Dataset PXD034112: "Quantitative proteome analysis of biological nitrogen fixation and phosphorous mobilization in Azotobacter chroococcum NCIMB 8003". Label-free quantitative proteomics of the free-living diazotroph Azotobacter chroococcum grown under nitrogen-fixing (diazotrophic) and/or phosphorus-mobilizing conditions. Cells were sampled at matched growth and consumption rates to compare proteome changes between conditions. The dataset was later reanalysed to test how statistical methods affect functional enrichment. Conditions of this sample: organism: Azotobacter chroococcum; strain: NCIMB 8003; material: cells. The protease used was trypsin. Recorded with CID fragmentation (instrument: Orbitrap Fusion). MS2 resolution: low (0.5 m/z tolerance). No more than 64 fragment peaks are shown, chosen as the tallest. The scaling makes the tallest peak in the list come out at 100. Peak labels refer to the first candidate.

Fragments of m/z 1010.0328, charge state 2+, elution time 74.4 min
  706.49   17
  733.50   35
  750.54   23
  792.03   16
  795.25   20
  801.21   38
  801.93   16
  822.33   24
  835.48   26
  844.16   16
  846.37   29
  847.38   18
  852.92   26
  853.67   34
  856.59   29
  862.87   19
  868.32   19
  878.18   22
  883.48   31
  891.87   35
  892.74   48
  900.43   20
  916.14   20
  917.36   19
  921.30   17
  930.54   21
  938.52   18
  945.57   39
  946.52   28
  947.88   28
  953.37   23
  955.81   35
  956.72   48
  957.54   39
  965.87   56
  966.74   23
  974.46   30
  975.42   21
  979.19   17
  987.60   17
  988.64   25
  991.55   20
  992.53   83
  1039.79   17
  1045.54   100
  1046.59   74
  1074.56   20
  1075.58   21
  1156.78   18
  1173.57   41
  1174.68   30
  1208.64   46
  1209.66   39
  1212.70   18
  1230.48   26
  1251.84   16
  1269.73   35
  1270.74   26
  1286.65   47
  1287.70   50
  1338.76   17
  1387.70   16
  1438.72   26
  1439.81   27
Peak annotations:
733.50: y7
846.37: y8 +I
945.57: y9 +V
1212.70: y12 +PGL
1269.73: y13 +G
750.54: b7
1074.56: b11
1173.57: b12 +V
1286.65: b13 +I
847.38: y8 isotope
946.52: y9 isotope
1174.68: b12 isotope
1270.74: y13 isotope
Leading candidate: VTLSTTM(+15.99)GPGLVIDQASLEA
Assignment confidence: 90%
Backbone bonds with an ion: 5 of 19 | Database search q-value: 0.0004 | Order not fixed by the main ion series: V1-M7, P9-L11, D14-A20